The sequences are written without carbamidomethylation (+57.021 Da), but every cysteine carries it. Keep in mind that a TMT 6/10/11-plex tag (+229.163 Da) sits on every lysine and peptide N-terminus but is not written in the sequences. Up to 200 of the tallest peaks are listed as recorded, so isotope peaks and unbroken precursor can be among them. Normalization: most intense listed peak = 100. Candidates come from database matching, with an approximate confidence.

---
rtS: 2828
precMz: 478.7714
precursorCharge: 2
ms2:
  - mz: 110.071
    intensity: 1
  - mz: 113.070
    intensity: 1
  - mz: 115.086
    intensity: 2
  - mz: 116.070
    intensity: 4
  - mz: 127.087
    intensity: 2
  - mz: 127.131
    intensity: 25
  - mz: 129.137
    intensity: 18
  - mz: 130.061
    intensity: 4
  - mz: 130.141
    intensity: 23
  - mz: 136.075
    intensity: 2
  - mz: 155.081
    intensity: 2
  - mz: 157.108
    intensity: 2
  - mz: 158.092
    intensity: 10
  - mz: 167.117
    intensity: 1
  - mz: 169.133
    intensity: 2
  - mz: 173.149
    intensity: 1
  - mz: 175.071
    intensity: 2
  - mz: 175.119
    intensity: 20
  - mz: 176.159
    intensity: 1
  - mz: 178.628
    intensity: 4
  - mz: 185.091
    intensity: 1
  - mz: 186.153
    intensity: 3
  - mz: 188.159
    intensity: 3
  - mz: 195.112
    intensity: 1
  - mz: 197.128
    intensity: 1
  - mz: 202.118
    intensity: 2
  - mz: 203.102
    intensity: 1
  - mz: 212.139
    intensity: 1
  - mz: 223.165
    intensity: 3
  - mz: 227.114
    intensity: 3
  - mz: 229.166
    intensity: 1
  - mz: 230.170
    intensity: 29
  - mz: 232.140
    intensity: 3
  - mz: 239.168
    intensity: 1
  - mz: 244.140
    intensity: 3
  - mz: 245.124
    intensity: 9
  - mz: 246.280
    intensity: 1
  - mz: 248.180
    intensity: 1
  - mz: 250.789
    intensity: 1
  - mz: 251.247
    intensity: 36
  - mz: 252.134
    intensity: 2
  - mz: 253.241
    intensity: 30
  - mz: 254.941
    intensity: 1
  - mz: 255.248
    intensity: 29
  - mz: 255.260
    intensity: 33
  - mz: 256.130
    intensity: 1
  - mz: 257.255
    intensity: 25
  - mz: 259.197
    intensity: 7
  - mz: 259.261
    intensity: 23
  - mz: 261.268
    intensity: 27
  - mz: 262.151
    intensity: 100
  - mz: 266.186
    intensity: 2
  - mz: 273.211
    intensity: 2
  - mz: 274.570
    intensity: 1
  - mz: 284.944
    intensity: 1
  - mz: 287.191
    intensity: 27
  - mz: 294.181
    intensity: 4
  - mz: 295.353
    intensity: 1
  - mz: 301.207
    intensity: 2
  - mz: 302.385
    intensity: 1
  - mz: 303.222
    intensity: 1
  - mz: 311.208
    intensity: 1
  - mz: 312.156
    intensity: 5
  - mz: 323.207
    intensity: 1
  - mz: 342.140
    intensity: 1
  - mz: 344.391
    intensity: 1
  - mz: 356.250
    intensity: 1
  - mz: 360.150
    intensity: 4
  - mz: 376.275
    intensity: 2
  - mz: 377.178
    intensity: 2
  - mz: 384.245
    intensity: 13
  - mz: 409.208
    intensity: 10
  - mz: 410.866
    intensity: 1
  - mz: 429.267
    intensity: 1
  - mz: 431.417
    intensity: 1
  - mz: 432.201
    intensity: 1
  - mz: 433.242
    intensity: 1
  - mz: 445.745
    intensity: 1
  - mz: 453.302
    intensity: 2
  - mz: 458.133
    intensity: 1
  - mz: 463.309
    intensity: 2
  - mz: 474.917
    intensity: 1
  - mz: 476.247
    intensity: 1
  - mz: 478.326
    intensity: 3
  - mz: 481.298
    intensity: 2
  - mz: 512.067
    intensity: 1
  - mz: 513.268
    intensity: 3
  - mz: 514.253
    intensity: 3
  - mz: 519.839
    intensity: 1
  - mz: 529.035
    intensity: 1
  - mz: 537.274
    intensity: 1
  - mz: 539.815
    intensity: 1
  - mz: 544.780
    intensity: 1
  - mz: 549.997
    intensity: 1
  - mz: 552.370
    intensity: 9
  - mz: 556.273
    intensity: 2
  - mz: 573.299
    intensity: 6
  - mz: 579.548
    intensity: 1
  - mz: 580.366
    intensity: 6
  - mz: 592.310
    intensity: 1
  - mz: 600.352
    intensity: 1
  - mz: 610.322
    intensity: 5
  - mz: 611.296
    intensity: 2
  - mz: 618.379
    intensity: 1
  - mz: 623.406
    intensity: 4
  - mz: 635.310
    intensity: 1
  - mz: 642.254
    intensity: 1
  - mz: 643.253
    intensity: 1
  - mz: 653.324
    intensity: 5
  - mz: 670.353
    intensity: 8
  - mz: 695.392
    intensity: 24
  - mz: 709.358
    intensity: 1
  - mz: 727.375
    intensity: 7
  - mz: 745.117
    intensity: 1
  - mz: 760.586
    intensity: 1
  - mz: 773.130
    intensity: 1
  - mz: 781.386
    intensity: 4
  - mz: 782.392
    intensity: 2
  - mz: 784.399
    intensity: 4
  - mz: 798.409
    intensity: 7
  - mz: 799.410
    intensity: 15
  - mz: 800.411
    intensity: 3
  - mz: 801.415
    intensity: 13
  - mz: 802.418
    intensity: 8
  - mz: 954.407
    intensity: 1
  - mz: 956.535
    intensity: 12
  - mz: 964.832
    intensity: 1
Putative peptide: GPPVDSR
Conf.: 99%
PTMs: only the fixed ones | Theoretical neutral mass: 955.5290 Da | Precursor mass error: -0.8 ppm | Matched intensity: 50% | Bond coverage: 6 of 6 | Source protein: Heterogeneous nuclear ribonucleoprotein G (MGAL_10B022968, A0A8B6DM48) | Organism: Mytilus galloprovincialis | Measured neutral mass: 955.528 Da | Order not fixed by the main ion series: none
What each peak is: 127.131 -> reporter; 129.137 -> reporter; 130.141 -> reporter; 157.108 -> y1-H2O; 158.092 -> y1-NH3; 175.119 -> y1; 230.170 -> tag ion; 244.140 -> y2-H2O; 245.124 -> y2-NH3; 259.197 -> a1; 262.151 -> y2; 287.191 -> b1; 294.181 -> int. PPV; 312.156 -> int. PVD; 356.250 -> a2; 360.150 -> y3-NH3; 377.178 -> y3; 384.245 -> b2; 409.208 -> int. PPVD; 453.302 -> a3; 476.247 -> y4; 481.298 -> b3; 552.370 -> a4; 556.273 -> y5-NH3; 573.299 -> y5; 580.366 -> b4; 653.324 -> y6-NH3; 670.353 -> y6; 695.392 -> b5; 956.535 -> p

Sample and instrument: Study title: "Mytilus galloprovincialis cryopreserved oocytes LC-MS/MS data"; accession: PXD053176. Sample species: Mytilus galloprovincialis. Conditions of this sample: material: oocytes; multiplexed conditions: seawater control, DMSO 1.5 M, ethylene glycol 1.5 M, each cryoprotectant with flash freezing or monitored slow freezing; fraction: 2. Proteolysis: trypsin. Tandem mass spectra were obtained on LTQ Orbitrap Elite.